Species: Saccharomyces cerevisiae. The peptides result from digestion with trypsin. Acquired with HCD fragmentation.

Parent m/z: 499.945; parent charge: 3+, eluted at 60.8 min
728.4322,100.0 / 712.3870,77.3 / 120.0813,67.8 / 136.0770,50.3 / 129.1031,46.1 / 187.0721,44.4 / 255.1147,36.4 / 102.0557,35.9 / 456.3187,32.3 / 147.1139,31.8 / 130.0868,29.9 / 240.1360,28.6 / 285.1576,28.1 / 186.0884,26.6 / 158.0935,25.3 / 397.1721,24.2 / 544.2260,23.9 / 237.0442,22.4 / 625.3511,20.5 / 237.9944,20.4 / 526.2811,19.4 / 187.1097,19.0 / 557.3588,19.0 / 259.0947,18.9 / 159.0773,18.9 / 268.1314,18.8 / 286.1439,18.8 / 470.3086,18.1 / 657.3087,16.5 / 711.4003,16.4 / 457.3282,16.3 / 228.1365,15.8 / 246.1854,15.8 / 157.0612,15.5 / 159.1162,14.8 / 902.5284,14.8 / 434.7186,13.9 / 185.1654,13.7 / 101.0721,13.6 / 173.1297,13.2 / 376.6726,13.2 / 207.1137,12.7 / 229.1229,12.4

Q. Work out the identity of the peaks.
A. 147.1139 is y1; 246.1854 is y2; 456.3187 is y4; 557.3588 is y5; 728.4322 is y7; 187.0721 is b2; 286.1439 is b3; 544.2260 is b5; 657.3087 is b6; 129.1031 is y1-H2O; 130.0868 is y1-NH3; 711.4003 is y7-NH3; 268.1314 is b3-H2O; 397.1721 is b4-H2O; 102.0557 is a1; 159.0773 is a2; 285.1576 is internal IGN

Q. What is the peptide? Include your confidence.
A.
1) EGVEELIGNTPLVK - 0.99

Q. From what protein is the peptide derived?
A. Putative mitochondrial cysteine synthase (MCY1, P53206), residues 47 to 60.

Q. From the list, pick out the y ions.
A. y1, y2, y4, y5 and y7.

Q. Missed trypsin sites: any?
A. None present.

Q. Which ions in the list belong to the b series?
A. b2, b3, b5 and b6.